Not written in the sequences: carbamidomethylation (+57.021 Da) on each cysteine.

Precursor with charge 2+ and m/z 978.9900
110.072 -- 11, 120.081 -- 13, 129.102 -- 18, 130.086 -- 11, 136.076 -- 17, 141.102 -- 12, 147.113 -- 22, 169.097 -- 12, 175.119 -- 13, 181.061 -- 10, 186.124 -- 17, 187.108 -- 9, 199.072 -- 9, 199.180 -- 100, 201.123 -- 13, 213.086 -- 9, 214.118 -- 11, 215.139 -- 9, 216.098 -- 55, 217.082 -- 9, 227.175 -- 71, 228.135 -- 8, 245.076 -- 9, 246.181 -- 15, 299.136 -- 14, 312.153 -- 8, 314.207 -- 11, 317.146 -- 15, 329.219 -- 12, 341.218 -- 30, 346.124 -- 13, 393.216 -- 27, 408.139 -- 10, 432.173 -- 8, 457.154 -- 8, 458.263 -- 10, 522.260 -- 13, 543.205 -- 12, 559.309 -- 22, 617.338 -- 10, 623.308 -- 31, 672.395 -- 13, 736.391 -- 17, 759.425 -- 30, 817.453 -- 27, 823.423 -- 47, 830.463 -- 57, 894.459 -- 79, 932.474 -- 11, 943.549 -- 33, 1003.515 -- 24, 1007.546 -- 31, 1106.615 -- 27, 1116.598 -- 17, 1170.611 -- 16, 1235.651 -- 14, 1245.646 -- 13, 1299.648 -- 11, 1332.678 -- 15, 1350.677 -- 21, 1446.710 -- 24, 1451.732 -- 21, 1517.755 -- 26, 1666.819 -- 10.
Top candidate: LLSQTDEYIASLTEM(ox)VK
Confidence: 0.90
Mods: oxidation on M15; Molecular formula: C85H141N19O31S; Precursor neutral mass: 1955.965 Da; Specificity: one end was not made by the enzyme; Order not fixed by the main ion series: Q4-D6
Peak labels: 129.102 y(1)-H2O; 130.086 y(1)-NH3; 136.076 immonium Y; 147.113 y(1); 199.180 a(2); 227.175 b(2); 246.181 y(2); 299.136 int SQT-H2O; 314.207 b(3); 317.146 int SQT; 329.219 y(3)-CH4SO; 346.124 int TDE; 393.216 y(3); 408.139 int DEY; 432.173 int SQTD; 458.263 y(4)-CH4SO; 522.260 y(4); 559.309 y(5)-CH4SO; 623.308 y(5); 672.395 y(6)-CH4SO; 736.391 y(6); 759.425 y(7)-CH4SO; 823.423 y(7); 830.463 y(8)-CH4SO; 894.459 y(8); 943.549 y(9)-CH4SO; 1007.546 y(9); 1106.615 y(10)-CH4SO; 1170.611 y(10); 1235.651 y(11)-CH4SO; 1299.648 y(11); 1350.677 y(12)-CH4SO; 1451.732 y(13)-CH4SO; 1666.819 y(15)-CH4SO

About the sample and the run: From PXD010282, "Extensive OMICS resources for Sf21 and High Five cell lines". Species listed for the study: Spodoptera frugiperda and Trichoplusia ni. Digestion protease: trypsin. Processing: isotope clusters collapsed and converted to charge 1; other peaks left as measured.